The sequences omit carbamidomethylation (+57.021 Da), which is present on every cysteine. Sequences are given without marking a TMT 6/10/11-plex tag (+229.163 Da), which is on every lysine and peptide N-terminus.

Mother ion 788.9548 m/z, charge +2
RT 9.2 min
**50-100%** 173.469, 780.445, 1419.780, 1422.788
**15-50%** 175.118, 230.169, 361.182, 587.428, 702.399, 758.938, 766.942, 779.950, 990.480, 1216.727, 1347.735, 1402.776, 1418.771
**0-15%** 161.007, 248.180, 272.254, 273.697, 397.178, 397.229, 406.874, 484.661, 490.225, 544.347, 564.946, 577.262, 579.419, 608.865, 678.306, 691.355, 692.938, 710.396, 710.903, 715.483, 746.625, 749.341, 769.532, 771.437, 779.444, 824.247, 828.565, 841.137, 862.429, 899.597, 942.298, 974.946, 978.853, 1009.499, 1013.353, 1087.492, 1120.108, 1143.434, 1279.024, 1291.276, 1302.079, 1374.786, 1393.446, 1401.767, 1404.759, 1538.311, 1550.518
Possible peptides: {"KQLATSEGER": "99%"}
Mods: only the fixed ones | Error: -2.3 ppm | Intensity explained: 42% | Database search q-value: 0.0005 | Protein: Putative calcium ion binding protein (CTHT_0015240, G0S1Y0) | Location: 668-677 | Residues whose order the peaks leave open: G8-E9
Fragment matches:
- 175.118: y1
- 230.169: intact tag
- 361.182: y3
- 490.225: y4
- 544.347: b6²⁺
- 577.262: y5
- 587.428: b1
- 608.865: b7²⁺
- 678.306: y6
- 715.483: b2
- 749.341: y7
- 779.950: precursor-H2O²⁺
- 780.445: precursor-NH3²⁺
- 828.565: b3
- 862.429: y8
- 899.597: b4
- 990.480: y9
- 1216.727: b7
- 1374.786: a9
- 1402.776: b9

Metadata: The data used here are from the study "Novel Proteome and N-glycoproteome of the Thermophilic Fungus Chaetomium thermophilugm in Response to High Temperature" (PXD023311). Sample from Thermochaetoides thermophila. Digestion was done with trypsin. Instrument: Q Exactive Plus, HCD.